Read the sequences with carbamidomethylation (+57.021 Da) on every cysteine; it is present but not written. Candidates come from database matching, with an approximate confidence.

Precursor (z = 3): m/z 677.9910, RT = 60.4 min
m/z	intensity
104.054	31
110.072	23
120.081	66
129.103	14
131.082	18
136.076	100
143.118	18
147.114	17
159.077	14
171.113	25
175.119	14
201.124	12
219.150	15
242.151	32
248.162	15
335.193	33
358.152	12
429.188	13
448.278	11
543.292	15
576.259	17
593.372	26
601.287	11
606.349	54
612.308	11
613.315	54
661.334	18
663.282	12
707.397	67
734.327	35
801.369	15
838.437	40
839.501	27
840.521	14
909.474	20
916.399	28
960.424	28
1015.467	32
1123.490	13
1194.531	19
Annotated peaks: 147.114 [y1] | 248.162 [y2] | 335.193 [y3] | 448.278 [y4] | 606.349 [y6] | 707.397 [y7] | 838.437 [y8] | 909.474 [y9] | 159.077 [b2] | 734.327 [b7] | 960.424 [b9] | 1123.490 [b10] | 1194.531 [b11] | 129.103 [y1-H2O] | 131.082 [a2] | 201.124 [internal-LS] | 358.152 [internal-GYH] | 429.188 [internal-GYHA] | 104.054 [immonium M] | 110.072 [immonium H] | 120.081 [immonium F] | 136.076 [immonium Y]
Top hit: GTFGYHAPEYAMTGTLSTK
Probability: 99%
Mods: none
Share of listed intensity explained: 63%
Bond coverage: 11 of 18
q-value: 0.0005
From protein: Receptor-like cytoplasmic kinase 1 (CARK1, Q9LUT0)
Location: 238-256
Taxon: Arabidopsis thaliana
Neutral mass: 2030.951 Da
Specificity: one end was not made by the enzyme
Stretches of unproven order: G1-T2, F3-A7, P8-E9, G14-T15

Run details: The sample is from Arabidopsis thaliana. The sample: material: immunoprecipitated protein; extract: immunoprecipitation, tryptic digest. The peptides result from digestion with trypsin. These are HCD spectra acquired on Q Exactive HF.